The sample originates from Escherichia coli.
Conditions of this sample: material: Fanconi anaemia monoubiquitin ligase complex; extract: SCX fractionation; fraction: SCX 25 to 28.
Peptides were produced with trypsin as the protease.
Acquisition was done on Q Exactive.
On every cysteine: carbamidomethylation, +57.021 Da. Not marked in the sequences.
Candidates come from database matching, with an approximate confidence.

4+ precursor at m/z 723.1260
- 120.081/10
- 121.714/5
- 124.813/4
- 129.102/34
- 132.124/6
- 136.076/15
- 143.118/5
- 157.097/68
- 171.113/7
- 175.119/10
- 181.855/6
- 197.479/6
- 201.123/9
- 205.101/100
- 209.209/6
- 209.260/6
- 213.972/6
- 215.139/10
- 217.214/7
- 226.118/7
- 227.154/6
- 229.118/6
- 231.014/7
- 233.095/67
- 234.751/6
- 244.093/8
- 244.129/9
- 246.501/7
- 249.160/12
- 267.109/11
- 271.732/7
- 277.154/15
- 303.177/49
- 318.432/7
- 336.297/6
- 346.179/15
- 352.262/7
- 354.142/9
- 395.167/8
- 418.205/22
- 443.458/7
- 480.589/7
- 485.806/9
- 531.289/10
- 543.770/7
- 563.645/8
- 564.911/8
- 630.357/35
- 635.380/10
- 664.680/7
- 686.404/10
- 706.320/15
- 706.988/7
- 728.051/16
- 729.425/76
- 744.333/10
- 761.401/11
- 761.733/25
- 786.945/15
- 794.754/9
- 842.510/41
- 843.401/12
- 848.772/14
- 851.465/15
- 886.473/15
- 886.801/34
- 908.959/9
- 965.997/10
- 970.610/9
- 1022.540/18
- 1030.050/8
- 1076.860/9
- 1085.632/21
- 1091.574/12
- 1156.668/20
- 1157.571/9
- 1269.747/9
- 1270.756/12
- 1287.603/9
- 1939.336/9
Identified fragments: 205.10 -> a2; 729.43 -> y7; 233.10 -> b2; 303.18 -> y3; 842.51 -> y8; 630.36 -> y6; 886.80 -> y24^3 13C; 761.73 -> y21^3 13C; 418.21 -> y4; 1085.63 -> y10; 1156.67 -> y11; 1022.54 -> y19^2; 851.47 -> y16^2; 346.18 -> b3; 886.47 -> y24^3; 786.95 -> y15^2; 277.15 -> internal-IY; 136.08 -> immonium Y; 848.77 -> y23^3; 249.16 -> internal-IY-CO; 1270.76 -> y12 13C; 761.40 -> y21^3; 531.29 -> y5; 175.12 -> y1; 215.14 -> internal-TL; 635.38 -> y12^2; 485.81 -> y9^2; 244.13 -> internal-DK; 1269.75 -> y12; 354.14 -> internal-THD; 970.61 -> y9; 201.12 -> internal-VT; 244.09 -> internal-DQ; 229.12 -> internal-VE
Suggested sequence: TMIYVTHDQVEAMTLADKIVVLDAGR
Match probability: 0.99
Mods: none
Theoretical neutral mass: 2888.4776 Da
Intensity explained: 62%
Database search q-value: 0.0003
Protein match: Maltose/maltodextrin import ATP-binding protein MalK (malK, P68188)
Observed mass: 2888.475 Da
Residues whose order the peaks leave open: T1-M2, Y4-V5, T6-H7, D8-V10, A12-T14, A24-G25